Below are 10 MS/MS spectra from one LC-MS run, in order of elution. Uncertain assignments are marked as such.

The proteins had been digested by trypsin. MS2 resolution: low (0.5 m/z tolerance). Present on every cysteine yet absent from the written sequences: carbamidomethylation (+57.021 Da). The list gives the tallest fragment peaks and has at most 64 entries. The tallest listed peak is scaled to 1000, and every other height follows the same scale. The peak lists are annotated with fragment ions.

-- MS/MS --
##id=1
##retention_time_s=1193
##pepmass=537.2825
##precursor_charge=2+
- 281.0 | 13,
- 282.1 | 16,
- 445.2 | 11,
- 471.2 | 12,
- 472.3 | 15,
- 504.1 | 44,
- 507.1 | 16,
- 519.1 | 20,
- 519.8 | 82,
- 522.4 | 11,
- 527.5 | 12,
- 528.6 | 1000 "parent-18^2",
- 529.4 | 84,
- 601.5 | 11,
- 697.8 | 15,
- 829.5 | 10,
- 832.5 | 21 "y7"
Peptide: QLEEEAKAR
Match confidence: 90%
Could also be: nothing close
Mods: none

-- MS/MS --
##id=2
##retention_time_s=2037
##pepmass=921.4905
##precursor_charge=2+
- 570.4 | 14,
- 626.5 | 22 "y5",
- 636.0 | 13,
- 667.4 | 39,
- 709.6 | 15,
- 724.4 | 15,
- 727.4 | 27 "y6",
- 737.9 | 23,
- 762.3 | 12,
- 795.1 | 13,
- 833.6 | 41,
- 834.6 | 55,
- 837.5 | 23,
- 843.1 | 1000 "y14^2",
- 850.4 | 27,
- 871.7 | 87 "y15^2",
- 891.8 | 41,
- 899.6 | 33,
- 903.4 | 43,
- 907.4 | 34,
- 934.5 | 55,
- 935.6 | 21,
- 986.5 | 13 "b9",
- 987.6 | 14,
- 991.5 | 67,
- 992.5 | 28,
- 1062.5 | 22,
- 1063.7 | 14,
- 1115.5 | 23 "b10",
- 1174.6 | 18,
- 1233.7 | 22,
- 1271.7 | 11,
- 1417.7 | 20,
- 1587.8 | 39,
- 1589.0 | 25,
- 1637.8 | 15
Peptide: VGASKEEREETPIQLR
Match confidence: 90%
Could also be: nothing close
Mods: none

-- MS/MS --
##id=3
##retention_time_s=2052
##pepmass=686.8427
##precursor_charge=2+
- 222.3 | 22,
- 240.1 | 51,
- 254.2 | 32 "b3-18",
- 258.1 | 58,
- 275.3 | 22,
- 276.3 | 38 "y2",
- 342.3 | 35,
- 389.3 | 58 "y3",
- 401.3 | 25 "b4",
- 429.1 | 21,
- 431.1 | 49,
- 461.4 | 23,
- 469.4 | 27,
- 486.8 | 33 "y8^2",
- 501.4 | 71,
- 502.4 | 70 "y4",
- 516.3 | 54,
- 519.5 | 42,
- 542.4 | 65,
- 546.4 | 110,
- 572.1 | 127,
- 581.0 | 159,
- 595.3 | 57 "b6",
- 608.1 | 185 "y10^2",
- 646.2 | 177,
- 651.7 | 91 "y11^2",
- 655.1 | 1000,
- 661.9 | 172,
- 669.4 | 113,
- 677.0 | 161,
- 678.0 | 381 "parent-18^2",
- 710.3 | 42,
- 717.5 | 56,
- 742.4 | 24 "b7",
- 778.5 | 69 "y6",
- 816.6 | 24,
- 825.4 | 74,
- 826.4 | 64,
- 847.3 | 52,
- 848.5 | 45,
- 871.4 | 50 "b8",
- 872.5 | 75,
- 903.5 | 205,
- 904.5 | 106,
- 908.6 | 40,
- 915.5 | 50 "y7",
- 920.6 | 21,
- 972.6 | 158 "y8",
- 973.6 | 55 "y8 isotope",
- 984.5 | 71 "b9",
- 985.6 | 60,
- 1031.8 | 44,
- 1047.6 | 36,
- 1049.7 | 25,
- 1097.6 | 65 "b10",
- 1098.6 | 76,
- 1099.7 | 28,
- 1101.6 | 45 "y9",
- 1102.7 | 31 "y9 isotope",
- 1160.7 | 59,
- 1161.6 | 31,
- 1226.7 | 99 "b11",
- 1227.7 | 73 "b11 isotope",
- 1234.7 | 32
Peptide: ASLEGHM[Oxidation]EILEK
Match confidence: 99%
Could also be: nothing close
Mods: oxidation on M7

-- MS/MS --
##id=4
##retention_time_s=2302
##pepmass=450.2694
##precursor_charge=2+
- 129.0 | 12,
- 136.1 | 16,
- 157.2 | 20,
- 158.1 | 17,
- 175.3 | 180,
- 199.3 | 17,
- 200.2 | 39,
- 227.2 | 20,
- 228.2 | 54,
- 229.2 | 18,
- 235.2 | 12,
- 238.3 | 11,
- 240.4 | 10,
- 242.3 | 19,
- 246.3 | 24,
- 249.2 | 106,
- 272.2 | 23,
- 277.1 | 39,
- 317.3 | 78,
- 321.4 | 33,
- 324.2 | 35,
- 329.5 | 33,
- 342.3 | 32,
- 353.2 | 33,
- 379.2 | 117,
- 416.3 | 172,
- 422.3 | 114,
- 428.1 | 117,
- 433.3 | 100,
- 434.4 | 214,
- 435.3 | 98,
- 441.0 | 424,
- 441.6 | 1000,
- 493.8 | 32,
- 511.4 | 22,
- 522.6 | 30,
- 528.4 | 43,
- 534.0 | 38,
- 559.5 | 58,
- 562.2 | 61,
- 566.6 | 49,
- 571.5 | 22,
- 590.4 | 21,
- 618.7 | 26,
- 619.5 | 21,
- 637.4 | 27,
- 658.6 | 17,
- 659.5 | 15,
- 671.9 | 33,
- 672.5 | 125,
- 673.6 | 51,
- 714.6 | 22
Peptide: no peptide assigned

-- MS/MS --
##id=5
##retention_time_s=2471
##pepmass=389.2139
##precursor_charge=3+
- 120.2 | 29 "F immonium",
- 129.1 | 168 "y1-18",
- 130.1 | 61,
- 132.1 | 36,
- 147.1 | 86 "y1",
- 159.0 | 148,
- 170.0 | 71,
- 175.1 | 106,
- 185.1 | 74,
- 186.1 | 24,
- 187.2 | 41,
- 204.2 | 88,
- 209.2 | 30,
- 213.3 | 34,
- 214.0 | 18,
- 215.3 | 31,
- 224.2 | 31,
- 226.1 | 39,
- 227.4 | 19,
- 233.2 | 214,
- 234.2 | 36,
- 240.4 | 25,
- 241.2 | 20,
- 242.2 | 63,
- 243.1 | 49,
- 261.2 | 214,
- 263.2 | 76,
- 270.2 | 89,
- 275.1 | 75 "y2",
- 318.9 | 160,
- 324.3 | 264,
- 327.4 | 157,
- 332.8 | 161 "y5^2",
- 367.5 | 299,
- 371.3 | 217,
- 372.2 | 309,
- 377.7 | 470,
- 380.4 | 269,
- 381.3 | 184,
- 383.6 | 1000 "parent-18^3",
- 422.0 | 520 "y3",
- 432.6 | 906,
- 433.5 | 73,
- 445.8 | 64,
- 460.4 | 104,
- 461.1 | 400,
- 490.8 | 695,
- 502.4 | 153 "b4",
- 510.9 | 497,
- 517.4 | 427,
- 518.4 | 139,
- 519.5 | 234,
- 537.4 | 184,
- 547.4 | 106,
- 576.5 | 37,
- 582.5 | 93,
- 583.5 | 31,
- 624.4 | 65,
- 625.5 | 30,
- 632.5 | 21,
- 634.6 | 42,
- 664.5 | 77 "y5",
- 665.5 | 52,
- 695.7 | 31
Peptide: EQFPEIFKK
Match confidence: 35%
Could also be: nothing close

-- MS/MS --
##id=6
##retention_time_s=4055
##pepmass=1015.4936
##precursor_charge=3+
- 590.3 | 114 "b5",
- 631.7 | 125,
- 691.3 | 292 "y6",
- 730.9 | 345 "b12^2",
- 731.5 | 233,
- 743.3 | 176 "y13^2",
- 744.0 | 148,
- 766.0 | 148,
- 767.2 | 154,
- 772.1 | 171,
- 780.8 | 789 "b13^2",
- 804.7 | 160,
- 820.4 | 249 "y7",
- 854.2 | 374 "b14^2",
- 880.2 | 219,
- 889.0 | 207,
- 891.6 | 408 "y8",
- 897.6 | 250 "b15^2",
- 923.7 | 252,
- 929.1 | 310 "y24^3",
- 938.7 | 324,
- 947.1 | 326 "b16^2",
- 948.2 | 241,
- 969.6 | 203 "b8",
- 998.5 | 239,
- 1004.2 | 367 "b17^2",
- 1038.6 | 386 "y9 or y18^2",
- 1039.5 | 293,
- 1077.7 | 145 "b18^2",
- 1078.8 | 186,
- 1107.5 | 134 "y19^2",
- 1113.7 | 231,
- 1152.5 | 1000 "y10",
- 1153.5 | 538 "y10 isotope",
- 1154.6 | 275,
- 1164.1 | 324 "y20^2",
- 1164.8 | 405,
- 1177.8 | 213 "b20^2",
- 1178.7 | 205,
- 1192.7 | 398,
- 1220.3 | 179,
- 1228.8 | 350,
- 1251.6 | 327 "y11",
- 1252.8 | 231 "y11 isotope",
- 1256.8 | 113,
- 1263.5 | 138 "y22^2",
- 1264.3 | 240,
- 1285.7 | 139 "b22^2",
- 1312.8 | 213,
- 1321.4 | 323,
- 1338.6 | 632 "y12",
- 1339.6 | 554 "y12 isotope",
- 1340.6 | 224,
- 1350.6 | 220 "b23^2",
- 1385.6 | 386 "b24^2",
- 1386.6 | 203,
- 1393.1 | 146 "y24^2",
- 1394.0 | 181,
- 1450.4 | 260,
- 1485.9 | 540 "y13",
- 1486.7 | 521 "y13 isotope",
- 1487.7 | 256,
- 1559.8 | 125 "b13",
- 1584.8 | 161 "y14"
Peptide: FLEEAKNHYQAEVFSVNFAESEEAKK
Match confidence: 99%
Could also be: nothing close
Mods: none

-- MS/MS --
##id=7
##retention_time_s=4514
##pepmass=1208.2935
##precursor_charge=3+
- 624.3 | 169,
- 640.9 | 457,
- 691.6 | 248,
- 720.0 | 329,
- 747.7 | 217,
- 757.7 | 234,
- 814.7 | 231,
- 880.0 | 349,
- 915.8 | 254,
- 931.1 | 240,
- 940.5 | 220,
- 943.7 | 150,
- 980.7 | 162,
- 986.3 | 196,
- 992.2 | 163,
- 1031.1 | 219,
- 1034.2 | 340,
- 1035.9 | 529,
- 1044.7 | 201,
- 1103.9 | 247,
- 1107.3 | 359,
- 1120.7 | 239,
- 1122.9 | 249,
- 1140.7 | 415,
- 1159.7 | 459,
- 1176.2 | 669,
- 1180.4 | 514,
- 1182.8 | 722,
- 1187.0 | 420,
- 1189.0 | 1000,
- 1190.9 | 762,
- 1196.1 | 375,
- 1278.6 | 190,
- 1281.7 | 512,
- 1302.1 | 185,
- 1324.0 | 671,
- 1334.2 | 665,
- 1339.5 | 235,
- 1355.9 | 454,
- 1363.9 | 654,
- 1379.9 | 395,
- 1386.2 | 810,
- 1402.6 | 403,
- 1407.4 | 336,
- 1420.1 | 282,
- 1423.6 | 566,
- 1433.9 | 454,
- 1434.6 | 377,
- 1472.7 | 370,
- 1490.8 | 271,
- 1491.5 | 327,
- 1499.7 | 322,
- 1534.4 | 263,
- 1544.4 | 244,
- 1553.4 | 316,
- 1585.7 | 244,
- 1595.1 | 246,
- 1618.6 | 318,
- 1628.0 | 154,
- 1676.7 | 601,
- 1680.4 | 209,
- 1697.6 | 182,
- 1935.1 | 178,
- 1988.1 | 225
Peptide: none found

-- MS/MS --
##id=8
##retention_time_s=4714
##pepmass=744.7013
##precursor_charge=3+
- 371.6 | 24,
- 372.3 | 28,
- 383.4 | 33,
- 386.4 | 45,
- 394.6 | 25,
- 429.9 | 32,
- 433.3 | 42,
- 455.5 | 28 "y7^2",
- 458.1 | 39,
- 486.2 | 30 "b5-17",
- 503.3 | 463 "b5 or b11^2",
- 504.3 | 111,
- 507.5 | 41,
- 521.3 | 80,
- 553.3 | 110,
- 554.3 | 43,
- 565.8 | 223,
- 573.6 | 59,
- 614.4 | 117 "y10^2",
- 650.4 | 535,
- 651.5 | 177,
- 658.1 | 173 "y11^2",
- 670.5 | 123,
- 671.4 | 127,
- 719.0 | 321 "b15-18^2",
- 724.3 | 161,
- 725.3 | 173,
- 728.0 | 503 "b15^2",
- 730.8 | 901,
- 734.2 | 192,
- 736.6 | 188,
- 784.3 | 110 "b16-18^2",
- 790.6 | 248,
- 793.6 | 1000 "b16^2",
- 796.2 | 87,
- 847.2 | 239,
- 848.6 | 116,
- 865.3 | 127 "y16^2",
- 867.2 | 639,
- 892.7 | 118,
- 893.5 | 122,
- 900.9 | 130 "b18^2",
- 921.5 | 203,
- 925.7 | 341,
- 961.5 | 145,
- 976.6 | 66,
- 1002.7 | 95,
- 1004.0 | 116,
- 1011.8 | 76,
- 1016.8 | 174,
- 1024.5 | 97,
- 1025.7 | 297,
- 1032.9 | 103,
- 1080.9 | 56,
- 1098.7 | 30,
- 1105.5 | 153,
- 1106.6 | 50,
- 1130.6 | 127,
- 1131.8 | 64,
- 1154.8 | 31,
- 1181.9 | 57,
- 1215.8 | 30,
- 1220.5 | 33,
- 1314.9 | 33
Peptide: FGLQGSAVASSFGNMMSKEKR
Match confidence: 90%
Could also be: nothing close
Mods: none

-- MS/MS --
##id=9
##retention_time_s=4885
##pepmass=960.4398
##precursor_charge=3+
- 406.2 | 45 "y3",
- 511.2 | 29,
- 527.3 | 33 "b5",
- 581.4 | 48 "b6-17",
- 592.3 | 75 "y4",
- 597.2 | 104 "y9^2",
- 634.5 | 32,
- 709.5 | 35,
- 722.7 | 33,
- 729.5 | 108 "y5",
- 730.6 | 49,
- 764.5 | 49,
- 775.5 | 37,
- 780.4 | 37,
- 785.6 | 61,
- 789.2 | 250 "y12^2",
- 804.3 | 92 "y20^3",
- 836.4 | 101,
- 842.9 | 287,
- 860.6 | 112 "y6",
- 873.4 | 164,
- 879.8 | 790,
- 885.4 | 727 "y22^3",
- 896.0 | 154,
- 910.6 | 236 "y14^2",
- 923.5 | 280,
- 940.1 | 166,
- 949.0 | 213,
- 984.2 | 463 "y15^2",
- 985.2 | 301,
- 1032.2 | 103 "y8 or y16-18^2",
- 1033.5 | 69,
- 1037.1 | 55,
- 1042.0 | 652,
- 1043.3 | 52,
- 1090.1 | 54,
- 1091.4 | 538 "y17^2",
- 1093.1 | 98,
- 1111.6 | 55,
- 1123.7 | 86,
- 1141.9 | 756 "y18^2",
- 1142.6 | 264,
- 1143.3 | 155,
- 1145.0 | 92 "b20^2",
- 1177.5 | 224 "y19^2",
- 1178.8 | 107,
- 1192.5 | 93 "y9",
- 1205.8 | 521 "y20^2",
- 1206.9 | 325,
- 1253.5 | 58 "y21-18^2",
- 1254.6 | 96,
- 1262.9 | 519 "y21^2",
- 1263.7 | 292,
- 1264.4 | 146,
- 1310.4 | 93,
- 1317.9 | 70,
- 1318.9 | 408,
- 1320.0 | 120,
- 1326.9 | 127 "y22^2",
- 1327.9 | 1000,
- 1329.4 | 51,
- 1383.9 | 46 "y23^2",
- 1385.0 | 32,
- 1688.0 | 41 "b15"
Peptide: LLENGATVDFQDRLDCTAMHWACR
Match confidence: 99%
Could also be: nothing close
Mods: only the fixed ones

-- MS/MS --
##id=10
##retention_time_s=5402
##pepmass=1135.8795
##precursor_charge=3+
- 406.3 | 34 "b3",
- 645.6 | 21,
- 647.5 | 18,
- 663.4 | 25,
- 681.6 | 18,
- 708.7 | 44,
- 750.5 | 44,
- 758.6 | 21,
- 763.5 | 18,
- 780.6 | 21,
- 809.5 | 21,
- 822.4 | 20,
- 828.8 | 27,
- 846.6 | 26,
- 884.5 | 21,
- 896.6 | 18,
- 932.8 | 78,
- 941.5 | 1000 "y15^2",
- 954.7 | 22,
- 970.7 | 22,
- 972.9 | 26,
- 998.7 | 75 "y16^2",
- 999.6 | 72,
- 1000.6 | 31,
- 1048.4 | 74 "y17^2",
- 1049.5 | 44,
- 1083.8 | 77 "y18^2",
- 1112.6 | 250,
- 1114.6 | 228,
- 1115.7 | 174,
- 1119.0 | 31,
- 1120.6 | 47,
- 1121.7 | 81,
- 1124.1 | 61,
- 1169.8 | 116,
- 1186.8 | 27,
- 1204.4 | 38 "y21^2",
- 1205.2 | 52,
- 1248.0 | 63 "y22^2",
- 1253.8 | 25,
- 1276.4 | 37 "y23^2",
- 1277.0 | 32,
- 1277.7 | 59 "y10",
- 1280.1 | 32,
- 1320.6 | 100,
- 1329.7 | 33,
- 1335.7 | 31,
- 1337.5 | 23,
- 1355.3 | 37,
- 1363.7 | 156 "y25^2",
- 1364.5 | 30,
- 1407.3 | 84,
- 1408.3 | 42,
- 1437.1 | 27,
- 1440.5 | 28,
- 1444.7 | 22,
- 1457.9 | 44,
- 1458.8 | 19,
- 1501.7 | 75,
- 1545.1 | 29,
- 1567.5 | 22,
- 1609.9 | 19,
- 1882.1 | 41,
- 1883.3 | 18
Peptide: [Acetyl]-M[Oxidation]ESSTSSSGSALGAVDPQLQHFIEVETQKQR
Match confidence: 90%
Could also be: nothing close
Mods: acetylation on the N-terminus and oxidation on M1